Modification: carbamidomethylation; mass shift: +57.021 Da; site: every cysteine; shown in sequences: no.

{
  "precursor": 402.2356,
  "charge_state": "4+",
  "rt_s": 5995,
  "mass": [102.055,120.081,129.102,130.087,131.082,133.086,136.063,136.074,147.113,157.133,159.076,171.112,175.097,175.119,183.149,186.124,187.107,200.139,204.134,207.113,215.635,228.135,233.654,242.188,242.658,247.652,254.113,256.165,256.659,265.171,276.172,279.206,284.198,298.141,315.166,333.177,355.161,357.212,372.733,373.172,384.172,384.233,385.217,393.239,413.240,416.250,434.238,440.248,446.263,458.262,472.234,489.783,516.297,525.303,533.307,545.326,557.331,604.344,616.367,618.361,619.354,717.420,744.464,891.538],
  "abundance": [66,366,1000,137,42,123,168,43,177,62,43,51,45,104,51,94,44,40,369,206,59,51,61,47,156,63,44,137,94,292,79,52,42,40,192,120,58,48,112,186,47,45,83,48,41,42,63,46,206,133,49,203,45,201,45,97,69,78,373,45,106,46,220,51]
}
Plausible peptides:
- LKDTVASFKAVLEGK | very high, 99%
PTMs: none | Precursor error: -0.3 ppm | Matched intensity: 64% | Protein match: ATP synthase subunit beta, mitochondrial (ATP2, P00830) | Position in protein: 467-481 | Protein's organism: Saccharomyces cerevisiae | Precursor neutral mass: 1604.913 Da | Stretches of unproven order: L1-K2
Peak annotations: y1-H2O (129.102), y6 (616.367), y2 (204.134), immonium F (120.081), y7 (744.464), y4 (446.263), y9^2 (489.783), y10^2 (525.303), y3-H2O (315.166), y1 (147.113), y1-NH3 (130.087), b4 (458.262), y3 (333.177), y7^2 (372.733), y5 (545.326), y2-H2O (186.124), FK internal (276.172), b5 (557.331), immonium E (102.055), ASFK internal (434.238), y8 (891.538), VA internal (171.112), b3 (357.212), b2 (242.188), b4-H2O (440.248), y10-H2O^2 (516.297), y2-NH3 (187.107), AS internal (159.076), AS-CO internal (131.082), AVL internal (284.198), AVLE internal (413.240), KA internal (200.139)

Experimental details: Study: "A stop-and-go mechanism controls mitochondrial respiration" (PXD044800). The sample comes from Saccharomyces cerevisiae. The study asks how assembly of respiratory complex IV and ATP synthase (complex V) is coordinated in yeast mitochondria, identifying the protein Mra1 as a brake on complex IV assembly. Mitochondria from wild-type and knockout yeast were analysed by complexome profiling (blue-native gel slices) and by differential label-free proteomics of triplicate mitochondrial preparations. Mitochondria solubilised in digitonin for blue-native PAGE slices, or in Laemmli buffer for SDS-PAGE sections; in-gel tryptic digestion; nano-LC C18 reversed phase; Orbitrap Exploris 480, positive mode, data-dependent HCD MS/MS, label-free. Recorded for this sample: material: mitochondria. Peptides were produced with trypsin as the protease. Instrument: Orbitrap Exploris 480.